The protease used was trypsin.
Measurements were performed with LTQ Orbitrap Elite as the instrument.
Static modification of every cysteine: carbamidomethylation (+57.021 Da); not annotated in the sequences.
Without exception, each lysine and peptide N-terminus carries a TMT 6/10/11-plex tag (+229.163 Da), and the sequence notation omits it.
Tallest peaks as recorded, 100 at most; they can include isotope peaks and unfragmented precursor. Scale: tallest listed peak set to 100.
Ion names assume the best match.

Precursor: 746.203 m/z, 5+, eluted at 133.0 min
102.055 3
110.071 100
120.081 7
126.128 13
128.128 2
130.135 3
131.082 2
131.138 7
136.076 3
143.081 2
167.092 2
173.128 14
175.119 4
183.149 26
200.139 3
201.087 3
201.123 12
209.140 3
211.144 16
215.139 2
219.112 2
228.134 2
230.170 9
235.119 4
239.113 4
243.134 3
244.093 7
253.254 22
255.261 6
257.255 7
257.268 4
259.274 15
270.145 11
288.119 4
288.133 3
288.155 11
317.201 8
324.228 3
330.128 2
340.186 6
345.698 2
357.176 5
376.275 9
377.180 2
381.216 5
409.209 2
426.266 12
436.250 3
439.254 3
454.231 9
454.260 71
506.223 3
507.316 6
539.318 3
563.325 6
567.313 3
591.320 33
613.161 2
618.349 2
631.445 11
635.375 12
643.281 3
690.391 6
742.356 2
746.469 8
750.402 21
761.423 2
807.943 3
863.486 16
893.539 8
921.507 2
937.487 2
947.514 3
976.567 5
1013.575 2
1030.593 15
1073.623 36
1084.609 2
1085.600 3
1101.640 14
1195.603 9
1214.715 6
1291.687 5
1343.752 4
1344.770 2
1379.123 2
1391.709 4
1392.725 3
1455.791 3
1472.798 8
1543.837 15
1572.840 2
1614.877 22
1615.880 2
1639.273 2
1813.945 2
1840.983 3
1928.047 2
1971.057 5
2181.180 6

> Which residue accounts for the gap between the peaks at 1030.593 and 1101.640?
Gap: 71.047 | Match: alanine (A) | Residue mass: 71.037

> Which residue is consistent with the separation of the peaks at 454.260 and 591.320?
The difference is 137.060, which corresponds to histidine (H), residue mass 137.059.

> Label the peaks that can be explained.
Imm-H 110.07
b2 454.26
b3 591.32
internal PI-CO 183.15
y12 1614.88
internal PI 211.14
y6 1030.59
y11 1543.84
y7 1101.64
reporter 126.13
a2 426.27
y3 631.45
b9 1195.60
intact tag 230.17
internal PIEN 454.23
b1 317.20
y10 1472.80
y5 893.54
Imm-F 120.08
internal EN 244.09
reporter 131.14
internal PIE 340.19
y17 2181.18
a3 563.33
b4 690.39
y8 1214.72
b5 2+ 381.22
internal IEN 357.18
y15 1971.06
internal SAE 288.12
y1 175.12
y9 1343.75
internal HP 235.12
b11-H2O 1391.71
internal TH 239.11
Imm-E 102.06
internal NI-CO 200.14
y12 2+ 807.94
internal PIENI 567.31
reporter 130.14
y10-NH3 1455.79
b2-H2O 436.25
internal EL 243.13
internal AE 201.09
internal LT 215.14
internal AF 219.11
y7-NH3 1084.61
internal AA 143.08
y6-NH3 1013.58
b5 761.42
reporter 128.13
internal NI 228.13
internal AEE 330.13
y12 M+1 1615.88
b4 2+ 345.70
internal AFSA 377.18
y14 2+ 921.51

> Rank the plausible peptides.
SHHVAFSAELTHPIENIAAEEIAHFDKVR
Posterior probability: 0.99

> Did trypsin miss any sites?
Yes, 1; the enzyme did not cut after K27.

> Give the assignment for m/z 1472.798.
The peak at m/z 1472.798 comes from y10, that is, the last 10 residues (EEIAHFDKVR), charge 1+.

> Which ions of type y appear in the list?
y1, y3, y5, y6, y7, y8, y9, y10, y11, y12, y14, y15 and y17.